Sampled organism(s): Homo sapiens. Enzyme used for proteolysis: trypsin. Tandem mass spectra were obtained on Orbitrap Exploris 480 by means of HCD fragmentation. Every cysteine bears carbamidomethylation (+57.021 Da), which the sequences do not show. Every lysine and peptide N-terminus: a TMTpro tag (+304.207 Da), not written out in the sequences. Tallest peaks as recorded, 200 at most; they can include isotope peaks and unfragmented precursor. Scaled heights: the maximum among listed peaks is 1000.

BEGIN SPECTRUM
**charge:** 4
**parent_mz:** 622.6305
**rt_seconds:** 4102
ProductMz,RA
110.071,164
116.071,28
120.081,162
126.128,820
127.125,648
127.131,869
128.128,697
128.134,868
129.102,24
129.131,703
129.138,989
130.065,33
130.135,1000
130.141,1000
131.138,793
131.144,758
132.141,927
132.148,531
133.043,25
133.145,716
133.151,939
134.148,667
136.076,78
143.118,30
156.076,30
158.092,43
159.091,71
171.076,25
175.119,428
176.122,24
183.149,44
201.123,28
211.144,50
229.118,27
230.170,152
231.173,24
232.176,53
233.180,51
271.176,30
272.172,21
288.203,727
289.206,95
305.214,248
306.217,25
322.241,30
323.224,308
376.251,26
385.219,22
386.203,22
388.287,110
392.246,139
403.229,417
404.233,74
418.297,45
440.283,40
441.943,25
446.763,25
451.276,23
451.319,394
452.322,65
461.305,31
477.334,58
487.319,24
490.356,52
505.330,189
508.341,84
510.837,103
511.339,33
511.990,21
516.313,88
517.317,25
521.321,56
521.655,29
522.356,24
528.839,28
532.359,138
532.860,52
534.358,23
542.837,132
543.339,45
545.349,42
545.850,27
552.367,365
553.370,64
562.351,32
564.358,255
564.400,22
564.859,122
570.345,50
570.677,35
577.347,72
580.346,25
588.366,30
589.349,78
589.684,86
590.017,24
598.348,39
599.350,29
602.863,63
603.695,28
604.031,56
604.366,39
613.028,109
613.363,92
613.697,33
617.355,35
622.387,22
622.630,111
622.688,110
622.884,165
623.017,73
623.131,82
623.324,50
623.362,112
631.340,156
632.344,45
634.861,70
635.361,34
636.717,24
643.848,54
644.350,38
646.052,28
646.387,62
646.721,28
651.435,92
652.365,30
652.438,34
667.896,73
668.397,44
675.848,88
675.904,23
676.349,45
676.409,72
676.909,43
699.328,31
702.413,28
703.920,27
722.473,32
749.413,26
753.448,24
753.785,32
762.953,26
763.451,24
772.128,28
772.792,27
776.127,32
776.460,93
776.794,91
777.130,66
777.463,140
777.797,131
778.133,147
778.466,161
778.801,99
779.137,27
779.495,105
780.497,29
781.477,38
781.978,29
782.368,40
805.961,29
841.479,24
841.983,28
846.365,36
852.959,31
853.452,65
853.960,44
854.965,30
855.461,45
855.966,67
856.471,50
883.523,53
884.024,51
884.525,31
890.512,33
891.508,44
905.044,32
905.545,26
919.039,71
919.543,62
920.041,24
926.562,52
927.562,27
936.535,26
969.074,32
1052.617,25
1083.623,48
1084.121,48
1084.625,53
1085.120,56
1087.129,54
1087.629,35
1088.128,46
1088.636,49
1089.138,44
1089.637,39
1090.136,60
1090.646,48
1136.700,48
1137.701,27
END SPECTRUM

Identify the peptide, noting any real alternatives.
RGQCIKPLFGAVTK, firm

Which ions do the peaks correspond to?
* 130.141 = tag reporter
* 130.135 = tag reporter
* 129.138 = tag reporter
* 133.151 = tag reporter
* 132.141 = tag reporter
* 127.131 = tag reporter
* 128.134 = tag reporter
* 126.128 = tag reporter
* 131.138 = tag reporter
* 131.144 = tag reporter
* 133.145 = tag reporter
* 129.131 = tag reporter
* 128.128 = tag reporter
* 134.148 = tag reporter
* 127.125 = tag reporter
* 132.148 = tag reporter
* 451.319 = y1
* 552.367 = y2
* 305.214 = whole tag
* 622.884 = precursor++++ M+1
* 120.081 = immonium F
* 622.630 = precursor++++
* 613.028 = b11+++
* 779.495 = y5
* 613.363 = b11+++ M+1
* 651.435 = y3
* 589.684 = b10+++ M+1
* 623.131 = precursor++++ M+2
* 589.349 = b10+++
* 667.896 = b6-NH3++
* 676.409 = b6++
* 919.039 = b11++
* 452.322 = y1 M+1
* 553.370 = y2 M+1
* 919.543 = b11++ M+1
* 646.387 = b12+++ M+1
* 521.321 = b8+++
* 883.523 = b10++
* 926.562 = y6
* 884.024 = b10++ M+1
* 570.345 = b9+++
* 1136.700 = y8
* 668.397 = b6-NH3++ M+1
* 676.909 = b6++ M+1
* 781.477 = b8++
* 570.677 = b9+++ M+1
* 652.438 = y3 M+1
* 613.697 = b11+++ M+2
* 722.473 = y4
* 884.525 = b10++ M+2
* 780.497 = y5 M+1
* 781.978 = b8++ M+1
* 521.655 = b8+++ M+1
* 646.052 = b12+++
* 646.721 = b12+++ M+2
* 1137.701 = y8 M+1
* 927.562 = y6 M+1
* 306.217 = whole tag M+1
* 133.043 = immonium C(cam)
* 590.017 = b10+++ M+2
* 920.041 = b11++ M+2
* 451.276 = b6+++
* 534.358 = y2-H2O

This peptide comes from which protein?
Fibrillin-1 (FBN1, P35555), residues 667 to 680.

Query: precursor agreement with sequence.
The computed m/z is 622.6317; the error is therefore -1.9 ppm.

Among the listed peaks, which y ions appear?
y1, y2, y3, y4, y5, y6 and y8.

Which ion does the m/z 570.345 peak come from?
That peak, m/z 570.345, is b9+++: the first 9 residues (RGQCIKPLF), charge 3+.